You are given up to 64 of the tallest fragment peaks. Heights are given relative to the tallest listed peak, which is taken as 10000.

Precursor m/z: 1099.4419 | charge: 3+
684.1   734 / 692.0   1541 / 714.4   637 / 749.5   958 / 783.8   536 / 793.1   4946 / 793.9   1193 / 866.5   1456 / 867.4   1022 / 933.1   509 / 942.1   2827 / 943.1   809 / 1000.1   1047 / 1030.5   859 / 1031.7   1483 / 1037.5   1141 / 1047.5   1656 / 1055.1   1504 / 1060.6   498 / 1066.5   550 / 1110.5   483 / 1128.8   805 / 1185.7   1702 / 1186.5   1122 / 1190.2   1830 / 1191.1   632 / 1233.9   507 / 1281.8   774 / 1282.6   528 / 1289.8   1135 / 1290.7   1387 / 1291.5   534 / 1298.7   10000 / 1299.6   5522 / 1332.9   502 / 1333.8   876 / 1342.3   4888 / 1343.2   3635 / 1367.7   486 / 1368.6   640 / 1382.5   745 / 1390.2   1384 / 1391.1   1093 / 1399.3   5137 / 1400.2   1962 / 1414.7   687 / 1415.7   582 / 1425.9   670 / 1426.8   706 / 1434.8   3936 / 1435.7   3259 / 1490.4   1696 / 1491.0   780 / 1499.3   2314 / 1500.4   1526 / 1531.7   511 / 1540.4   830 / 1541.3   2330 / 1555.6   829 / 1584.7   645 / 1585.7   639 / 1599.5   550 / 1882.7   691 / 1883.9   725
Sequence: VSLEANSPEDEQDC(triox)FSDNTHYSHFYDAK (0.90)
Chemical formula: C139H194N36O56S; Theoretical neutral mass: 3295.3160 Da; Intensity explained: 54%; Protein: Imelysin-like domain-containing protein (PP_0913, Q88PD7); Location: 304-331; Order not shown by the fragments: P8-E9, D10-D13, N18-H20, Y21-D26, A27-K28
Peak annotations: 1298.7: y21^2, 1399.3: y23^2, 793.1: y13^2, 1342.3: y22^2, 1434.8: y24^2, 942.1: y15^2, 1499.3: y25^2, 1185.7: y19^2, 1490.4: y25-18^2 or y25-17^2, 692.0: y11^2, 866.5: y14^2, 1390.2: y23-18^2, 1037.5: y26^3, 1289.8: y21-18^2, 749.5: y12^2, 1030.5: y8, 1540.4: b26^2, 1555.6: y26^2, 1382.5: y11, 1882.7: y15, 1414.7: b13, 1584.7: y13, 1585.7: y13+i, 1415.7: b13+i, 1066.5: y27^3, 1599.5: y27^2

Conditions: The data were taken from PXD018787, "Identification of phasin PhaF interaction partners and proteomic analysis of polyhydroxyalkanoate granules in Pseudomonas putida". Species: Pseudomonas putida KT2440. The sample: strain: KT2440; material: PHA granules; medium: M63 nitrogen-limited minimal medium with 15 mM sodium octanoate; time: 24 hours; extract: sucrose gradient granule isolation. The proteins were cleaved with trypsin. Note that the data were acquired on LTQ Orbitrap Velos with CID fragmentation. Fragment masses are of low resolution, good to about 0.5 m/z.